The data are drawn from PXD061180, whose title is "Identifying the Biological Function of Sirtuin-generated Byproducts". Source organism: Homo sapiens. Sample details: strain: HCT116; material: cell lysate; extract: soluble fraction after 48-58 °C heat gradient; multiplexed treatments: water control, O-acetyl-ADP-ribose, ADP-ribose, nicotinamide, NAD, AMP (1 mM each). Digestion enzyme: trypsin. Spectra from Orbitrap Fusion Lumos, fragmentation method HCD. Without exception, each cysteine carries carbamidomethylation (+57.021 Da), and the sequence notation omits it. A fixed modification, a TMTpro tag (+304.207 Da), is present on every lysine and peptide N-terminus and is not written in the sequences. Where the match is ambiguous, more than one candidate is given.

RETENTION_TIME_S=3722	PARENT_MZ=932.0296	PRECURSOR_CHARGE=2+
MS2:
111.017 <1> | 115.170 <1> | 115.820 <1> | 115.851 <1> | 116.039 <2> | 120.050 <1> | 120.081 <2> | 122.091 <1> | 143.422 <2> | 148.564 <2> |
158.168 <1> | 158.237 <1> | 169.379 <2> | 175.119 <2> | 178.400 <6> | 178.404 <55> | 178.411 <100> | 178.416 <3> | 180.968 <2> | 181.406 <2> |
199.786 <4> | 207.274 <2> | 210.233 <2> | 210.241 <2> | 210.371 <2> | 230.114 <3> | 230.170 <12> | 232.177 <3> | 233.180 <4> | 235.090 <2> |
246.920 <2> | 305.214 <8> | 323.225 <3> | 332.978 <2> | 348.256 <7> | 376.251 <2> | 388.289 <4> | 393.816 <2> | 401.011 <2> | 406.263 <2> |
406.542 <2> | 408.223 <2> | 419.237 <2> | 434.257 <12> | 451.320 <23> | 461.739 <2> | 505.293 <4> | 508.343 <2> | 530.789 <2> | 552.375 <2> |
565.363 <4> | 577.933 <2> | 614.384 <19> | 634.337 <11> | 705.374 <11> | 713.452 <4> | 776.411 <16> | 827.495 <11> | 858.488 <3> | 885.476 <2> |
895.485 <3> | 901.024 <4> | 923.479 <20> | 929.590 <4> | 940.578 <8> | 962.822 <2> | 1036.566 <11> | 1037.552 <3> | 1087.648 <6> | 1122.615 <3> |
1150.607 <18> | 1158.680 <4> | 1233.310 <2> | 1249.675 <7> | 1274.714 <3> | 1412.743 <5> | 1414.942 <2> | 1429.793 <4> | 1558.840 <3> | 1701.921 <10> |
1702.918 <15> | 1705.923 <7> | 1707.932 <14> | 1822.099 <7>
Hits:
#1 EAEAAFLNVYK (0.99)
PTMs: only the fixed ones | Formula: C74[13C]14H137N15[15N]4O24 | Organism: Homo sapiens
Ion assignments: 451.32 -> y1, 923.48 -> b6, 614.38 -> y2, 1150.61 -> b8, 776.41 -> b5, 434.26 -> b1, 1036.57 -> b7, 705.37 -> b4, 634.34 -> b3, 827.50 -> y4, 940.58 -> y5, 305.21 -> tag ion, 1249.68 -> b9, 1087.65 -> y6, 1412.74 -> b10, 1429.79 -> y10, 713.45 -> y3, 1158.68 -> y7, 505.29 -> b2, 895.49 -> a6, 1122.62 -> a8, 406.26 -> a1, 120.08 -> imm F